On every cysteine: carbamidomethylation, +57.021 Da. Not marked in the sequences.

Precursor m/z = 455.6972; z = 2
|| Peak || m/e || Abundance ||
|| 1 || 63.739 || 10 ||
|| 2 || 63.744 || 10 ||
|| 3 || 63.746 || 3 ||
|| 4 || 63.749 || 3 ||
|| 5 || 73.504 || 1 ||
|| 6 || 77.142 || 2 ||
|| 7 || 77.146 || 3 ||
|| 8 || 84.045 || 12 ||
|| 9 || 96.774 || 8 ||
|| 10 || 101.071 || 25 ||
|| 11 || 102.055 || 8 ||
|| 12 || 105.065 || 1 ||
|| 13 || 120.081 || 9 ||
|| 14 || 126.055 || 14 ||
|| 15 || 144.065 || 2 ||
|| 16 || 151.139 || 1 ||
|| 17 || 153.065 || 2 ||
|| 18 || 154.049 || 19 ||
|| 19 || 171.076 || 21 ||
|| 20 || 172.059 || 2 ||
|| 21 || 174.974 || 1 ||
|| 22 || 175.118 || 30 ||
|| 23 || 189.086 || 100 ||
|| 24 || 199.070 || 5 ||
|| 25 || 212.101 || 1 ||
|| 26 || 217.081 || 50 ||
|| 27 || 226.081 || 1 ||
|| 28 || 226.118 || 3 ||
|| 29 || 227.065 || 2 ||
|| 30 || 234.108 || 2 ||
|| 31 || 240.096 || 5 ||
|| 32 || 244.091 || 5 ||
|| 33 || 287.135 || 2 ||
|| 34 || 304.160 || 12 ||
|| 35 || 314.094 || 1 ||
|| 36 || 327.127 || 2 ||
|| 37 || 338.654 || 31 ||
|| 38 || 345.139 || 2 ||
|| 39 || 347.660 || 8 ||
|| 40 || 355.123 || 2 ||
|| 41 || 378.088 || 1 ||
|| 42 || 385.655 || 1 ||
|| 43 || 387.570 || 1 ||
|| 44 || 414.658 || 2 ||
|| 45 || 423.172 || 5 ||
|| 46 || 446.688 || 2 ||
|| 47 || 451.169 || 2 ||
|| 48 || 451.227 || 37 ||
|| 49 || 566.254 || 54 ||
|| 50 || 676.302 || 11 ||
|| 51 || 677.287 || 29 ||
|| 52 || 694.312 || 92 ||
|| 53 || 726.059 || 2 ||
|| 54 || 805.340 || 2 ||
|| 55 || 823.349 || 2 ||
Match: SEQDFER (99%)
Chemical formula: C37H55N11O16 | Precursor mass error: -3.3 ppm | Share of listed intensity explained: 80% | Backbone bonds with an ion: 6 of 6 | Residues whose order the peaks leave open: none
Peak annotations:
84.045: immonium E-H2O
101.071: immonium Q
102.055: immonium E
120.081: immonium F
175.118: y(1)
189.086: a(2)
199.070: b(2)-H2O
217.081: b(2)
244.091: QD internal
287.135: y(2)-NH3
304.160: y(2)
327.127: b(3)-H2O
338.654: y(5)-H2O^2+
345.139: b(3)
347.660: y(5)^2+
446.688: precursor-H2O^2+
451.227: y(3)
566.254: y(4)
676.302: y(5)-H2O
677.287: y(5)-NH3
694.312: y(5)
805.340: y(6)-H2O
823.349: y(6)

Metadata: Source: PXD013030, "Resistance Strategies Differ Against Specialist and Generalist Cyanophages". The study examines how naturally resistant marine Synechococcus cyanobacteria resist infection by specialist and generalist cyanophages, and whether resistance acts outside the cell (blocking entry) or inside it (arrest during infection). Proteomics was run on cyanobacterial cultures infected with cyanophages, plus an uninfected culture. Conditions of this sample: organism: Synechococcus; treatment: cyanophage infection. The proteins had been digested by trypsin. The fragmentation method was HCD, and the measurements were made on Q Exactive.